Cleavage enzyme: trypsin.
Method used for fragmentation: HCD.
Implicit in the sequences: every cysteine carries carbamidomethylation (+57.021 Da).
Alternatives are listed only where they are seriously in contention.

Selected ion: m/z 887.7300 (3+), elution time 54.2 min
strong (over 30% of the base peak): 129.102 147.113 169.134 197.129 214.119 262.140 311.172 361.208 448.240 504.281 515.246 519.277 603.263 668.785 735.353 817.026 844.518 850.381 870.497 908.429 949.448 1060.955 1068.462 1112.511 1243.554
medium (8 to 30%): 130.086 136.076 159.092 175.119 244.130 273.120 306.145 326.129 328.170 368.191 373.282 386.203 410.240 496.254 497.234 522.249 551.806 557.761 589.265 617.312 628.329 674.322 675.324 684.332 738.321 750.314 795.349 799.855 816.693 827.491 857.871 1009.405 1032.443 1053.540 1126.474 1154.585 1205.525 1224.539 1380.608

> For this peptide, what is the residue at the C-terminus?
Lysine (K).

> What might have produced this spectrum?
[Carbamyl]-GIPVMGHSEGICHMYVDSEASVDK (high, 99%)

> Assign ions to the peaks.
| m/z | ion |
|---|---|
| 147.113 | y1 |
| 262.140 | y2 |
| 361.208 | y3 |
| 448.240 | y4 |
| 519.277 | y5 |
| 850.381 | y8 |
| 949.448 | y9 |
| 1112.511 | y10 |
| 1243.554 | y11 |
| 1380.608 | y12 |
| 1032.443 | y18++ |
| 1060.955 | y19++ |
| 1126.474 | y20++ |
| 1224.539 | y22++ |
| 816.693 | y22+++ |
| 214.119 | b2 |
| 311.172 | b3 |
| 410.240 | b4 |
| 129.102 | y1-H2O |
| 130.086 | y1-NH3 |
| 244.130 | y2-H2O |
| 169.134 | internal-PV-CO |
| 197.129 | internal-PV |
| 326.129 | internal-MGH |
| 328.170 | internal-PVM |
| 522.249 | internal-PVMGH |
| 136.076 | immonium Y |
| 817.026 | y22+++ isotope |